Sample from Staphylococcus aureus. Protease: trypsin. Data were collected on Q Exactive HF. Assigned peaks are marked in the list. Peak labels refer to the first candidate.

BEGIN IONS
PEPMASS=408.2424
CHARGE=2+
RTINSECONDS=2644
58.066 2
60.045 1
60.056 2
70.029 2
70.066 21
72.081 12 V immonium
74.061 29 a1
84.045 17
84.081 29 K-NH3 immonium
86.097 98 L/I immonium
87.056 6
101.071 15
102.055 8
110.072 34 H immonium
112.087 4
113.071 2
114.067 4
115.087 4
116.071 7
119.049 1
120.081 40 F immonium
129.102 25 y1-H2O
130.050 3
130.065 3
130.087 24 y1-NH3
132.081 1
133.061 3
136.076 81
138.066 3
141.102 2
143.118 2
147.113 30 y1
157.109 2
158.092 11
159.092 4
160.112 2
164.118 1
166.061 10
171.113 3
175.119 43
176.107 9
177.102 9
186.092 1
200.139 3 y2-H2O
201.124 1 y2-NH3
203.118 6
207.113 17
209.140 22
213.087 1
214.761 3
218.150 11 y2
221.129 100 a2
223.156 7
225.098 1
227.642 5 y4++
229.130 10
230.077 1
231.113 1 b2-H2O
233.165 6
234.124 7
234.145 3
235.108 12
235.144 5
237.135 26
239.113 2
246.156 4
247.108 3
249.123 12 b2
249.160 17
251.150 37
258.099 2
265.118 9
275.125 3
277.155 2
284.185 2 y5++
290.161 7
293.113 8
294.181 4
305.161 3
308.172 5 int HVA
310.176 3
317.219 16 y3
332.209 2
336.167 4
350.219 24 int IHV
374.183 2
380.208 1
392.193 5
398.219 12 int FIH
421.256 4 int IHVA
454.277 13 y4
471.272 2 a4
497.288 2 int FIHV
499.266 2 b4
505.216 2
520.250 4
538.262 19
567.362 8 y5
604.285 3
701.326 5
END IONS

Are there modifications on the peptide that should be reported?
The answer is no.

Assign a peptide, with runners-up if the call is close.
TFIHVAK (0.98)

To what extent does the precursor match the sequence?
The error is +0.2 ppm, given a calculated m/z of 408.2423.

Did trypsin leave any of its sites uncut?
No site was missed.

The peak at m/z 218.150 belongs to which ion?
That peak, m/z 218.150, is y2: the last 2 residues (AK), charge 1+.

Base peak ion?
The peak at m/z 221.129 is a2: the first 2 residues (TF), charge 1+, minus CO.